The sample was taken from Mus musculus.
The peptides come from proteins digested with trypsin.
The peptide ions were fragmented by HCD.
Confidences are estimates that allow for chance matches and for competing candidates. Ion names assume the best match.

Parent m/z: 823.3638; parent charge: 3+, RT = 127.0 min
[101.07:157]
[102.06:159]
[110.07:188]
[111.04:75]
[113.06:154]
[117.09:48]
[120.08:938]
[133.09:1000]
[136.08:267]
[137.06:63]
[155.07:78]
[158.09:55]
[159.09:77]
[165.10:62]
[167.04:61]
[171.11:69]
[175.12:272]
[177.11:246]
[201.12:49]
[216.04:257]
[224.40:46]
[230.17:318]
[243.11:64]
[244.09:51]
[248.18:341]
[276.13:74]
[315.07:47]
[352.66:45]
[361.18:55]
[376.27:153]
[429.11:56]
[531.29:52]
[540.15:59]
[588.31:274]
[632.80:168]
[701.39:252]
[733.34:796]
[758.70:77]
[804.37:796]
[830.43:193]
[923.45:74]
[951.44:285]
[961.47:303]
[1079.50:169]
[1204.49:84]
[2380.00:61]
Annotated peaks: 175.12 y1, 361.18 y3, 531.29 y5, 588.31 y6, 701.39 y7, 830.43 y8, 961.47 y9, 1204.49 y10, 733.34 b4, 804.37 b5, 951.44 b6, 1079.50 b7, 158.09 y1-17, 923.45 a6, 171.11 internal LG, 243.11 internal QN, 244.09 internal QD, 276.13 internal FQ, 315.07 internal AY[+79.9663], 429.11 internal NAY[+79.9663], 101.07 imm. Q, 102.06 imm. E, 120.08 imm. F, 136.08 imm. Y, 216.04 imm. Y(ph), 230.17 whole tag
Top hit: [+229.1629]-EMQDAFQNAY[+79.9663]MELGGLGER
Confidence: 0.99
Other possibilities: none found
Modifications: a TMT 6/10/11-plex tag on the N-terminus and phosphorylation on Y10; Molecular formula: C99[13C]4H160N26[15N]O37PS2; Monoisotopic mass: 2467.0752 Da; Precursor error: -2.3 ppm; Explained intensity: 67%; Cleavages seen: 12 of 18; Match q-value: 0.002; Source protein: Sodium/potassium-transporting ATPase subunit alpha-2 (Atp1a2, Q6PIE5); Protein's organism: Mus musculus; Order not fixed by the main ion series: E1-D4, N8-A9, G15-L16, G17-E18